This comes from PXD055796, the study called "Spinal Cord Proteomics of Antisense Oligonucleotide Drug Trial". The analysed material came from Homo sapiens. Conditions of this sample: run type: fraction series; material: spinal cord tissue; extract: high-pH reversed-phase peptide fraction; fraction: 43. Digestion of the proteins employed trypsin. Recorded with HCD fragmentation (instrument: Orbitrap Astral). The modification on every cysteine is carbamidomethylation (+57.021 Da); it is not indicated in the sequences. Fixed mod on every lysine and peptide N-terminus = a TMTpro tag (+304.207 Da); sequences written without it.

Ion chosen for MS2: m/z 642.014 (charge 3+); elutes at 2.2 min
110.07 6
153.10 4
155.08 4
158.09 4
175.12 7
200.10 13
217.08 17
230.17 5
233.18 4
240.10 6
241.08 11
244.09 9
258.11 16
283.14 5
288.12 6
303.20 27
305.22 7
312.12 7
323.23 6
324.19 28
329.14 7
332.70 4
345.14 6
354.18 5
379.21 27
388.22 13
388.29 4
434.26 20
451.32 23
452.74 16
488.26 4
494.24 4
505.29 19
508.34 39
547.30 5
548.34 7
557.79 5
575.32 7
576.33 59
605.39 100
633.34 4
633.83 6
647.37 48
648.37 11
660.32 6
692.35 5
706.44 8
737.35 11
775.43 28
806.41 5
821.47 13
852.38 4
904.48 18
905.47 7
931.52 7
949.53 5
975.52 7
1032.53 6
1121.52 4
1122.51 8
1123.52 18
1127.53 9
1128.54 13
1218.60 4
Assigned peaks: 451.32 is y1, 508.34 is y2, 605.39 is y3, 303.20 is y3^2+, 706.44 is y4, 821.47 is y5, 949.53 is y7, 434.26 is b1, 505.29 is b2, 576.33 is b3, 647.37 is b4, 775.43 is b5, 904.48 is b6, 975.52 is b7, 1032.53 is b8, 1218.60 is b10, 931.52 is y7-H2O, 548.34 is a3, 155.08 is internal PG, 200.10 is internal AQ, 217.08 is internal DT, 240.10 is internal QE-H2O, 244.09 is internal GAD, 258.11 is internal QE, 288.12 is internal ADT, 329.14 is internal AQE, 345.14 is internal GADT, 305.22 is tag ion
Top candidate: EAAAQEAGADTPGK
Certainty: near certain
Not ruled out: nothing close
Modifications: only the fixed ones; Monoisotopic mass: 1923.0195 Da; Cleavages seen: 13 of 13; Source protein: Formin-like protein 1 (FMNL1, O95466); Residues: 1010-1023; Order taken from the database: none
Looks chimeric with: QDGSVDFGR/2 at m/z 642.83, with 175.12 is y1, 379.21 is y3, 494.24 is y4, 692.35 is b4, 737.35 is y7, 852.38 is y8